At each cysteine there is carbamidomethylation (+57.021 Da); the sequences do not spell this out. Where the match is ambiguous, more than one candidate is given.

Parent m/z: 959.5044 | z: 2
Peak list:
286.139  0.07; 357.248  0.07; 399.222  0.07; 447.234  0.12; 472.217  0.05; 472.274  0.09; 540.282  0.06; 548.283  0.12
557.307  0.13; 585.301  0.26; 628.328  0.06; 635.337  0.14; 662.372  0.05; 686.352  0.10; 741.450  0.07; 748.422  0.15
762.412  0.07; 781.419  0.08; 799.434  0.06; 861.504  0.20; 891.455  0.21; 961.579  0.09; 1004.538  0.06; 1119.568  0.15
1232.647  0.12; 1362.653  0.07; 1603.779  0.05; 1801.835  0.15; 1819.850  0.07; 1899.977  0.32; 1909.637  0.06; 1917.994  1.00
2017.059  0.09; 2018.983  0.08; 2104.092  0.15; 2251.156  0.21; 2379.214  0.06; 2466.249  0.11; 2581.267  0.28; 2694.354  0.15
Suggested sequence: LGDLWTLDIETLTWNK, probability 99%
Error: +3.1 ppm; Matched intensity: 48%; Cleavages seen: 10 of 15; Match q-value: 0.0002; Organism: Mus musculus; Observed mass: 1916.994 Da; Residues the ladder does not order: L1-D3, T11-L12, W14-K16
Peak assignments: 1917.994 [parent], 585.301 [b5], 891.455 [y7], 1119.568 [y9], 557.307 [a5], 447.234 [y3], 548.283 [y4], 1232.647 [y10], 686.352 [b6], 781.419 [b7-18], 399.222 [b4], 762.412 [y6], 286.139 [b3], 799.434 [b7], 1004.538 [y8], 472.217 [int. GDLW]

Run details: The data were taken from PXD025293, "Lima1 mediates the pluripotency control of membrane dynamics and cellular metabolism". The material is from Mus musculus. Peptides were generated by digestion with trypsin. The peptides were measured on timsTOF Pro. The peak lists were processed by MaxQuant, which moves fragments of known charge to their 1+ m/z.